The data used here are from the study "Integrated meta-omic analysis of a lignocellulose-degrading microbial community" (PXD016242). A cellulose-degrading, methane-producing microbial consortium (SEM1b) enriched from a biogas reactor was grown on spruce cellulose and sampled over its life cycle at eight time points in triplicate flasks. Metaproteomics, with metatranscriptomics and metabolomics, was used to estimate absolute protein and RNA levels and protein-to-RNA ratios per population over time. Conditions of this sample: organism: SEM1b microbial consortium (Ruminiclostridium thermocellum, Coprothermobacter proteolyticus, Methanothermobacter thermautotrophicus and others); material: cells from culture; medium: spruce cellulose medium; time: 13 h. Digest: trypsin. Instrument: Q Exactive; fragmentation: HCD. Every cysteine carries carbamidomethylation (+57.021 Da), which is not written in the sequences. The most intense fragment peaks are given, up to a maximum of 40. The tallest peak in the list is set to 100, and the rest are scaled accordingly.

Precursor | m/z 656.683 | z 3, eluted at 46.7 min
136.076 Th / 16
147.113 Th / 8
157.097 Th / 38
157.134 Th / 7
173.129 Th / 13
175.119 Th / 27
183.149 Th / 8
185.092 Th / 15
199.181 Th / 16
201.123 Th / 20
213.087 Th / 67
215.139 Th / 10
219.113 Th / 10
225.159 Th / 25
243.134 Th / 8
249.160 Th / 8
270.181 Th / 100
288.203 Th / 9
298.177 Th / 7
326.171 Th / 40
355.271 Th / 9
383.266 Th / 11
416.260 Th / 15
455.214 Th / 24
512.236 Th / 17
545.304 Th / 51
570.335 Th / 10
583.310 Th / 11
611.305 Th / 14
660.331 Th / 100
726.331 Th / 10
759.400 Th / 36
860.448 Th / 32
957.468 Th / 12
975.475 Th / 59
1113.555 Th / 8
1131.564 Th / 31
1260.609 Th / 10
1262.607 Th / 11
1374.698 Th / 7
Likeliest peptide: GVLLPDIEGVDTVDEQIR [near certain, 99%]
Mods: none
Molecular formula: C85H142N22O31
Theoretical neutral mass: 1967.0211 Da
Protein: Putative 3,4-dihydroxyphenylacetate 2,3-dioxygenase (COPRO5265_0525, B5Y7Y6)
Location: 134-151
Neutral mass: 1967.027 Da
Matched peaks:
175.119 → y1 +R
288.203 → y2 +I
416.260 → y3 +Q
545.304 → y4 +E
660.331 → y5 +D
759.400 → y6 +V
860.448 → y7 +T
975.475 → y8 +D
1131.564 → y10 +GV
1260.609 → y11 +E
157.097 → b2 +GV
270.181 → b3 +L
383.266 → b4 +L
957.468 → y8-H2O
1113.555 → y10-H2O
355.271 → a4
173.129 → int(TV-CO)
185.092 → int(PD-CO)
201.123 → int(TV)
213.087 → int(PD)
215.139 → int(IE-CO)
243.134 → int(IE)
326.171 → int(LPD)
455.214 → int(PDIE)
512.236 → int(PDIEG)
611.305 → int(PDIEGV)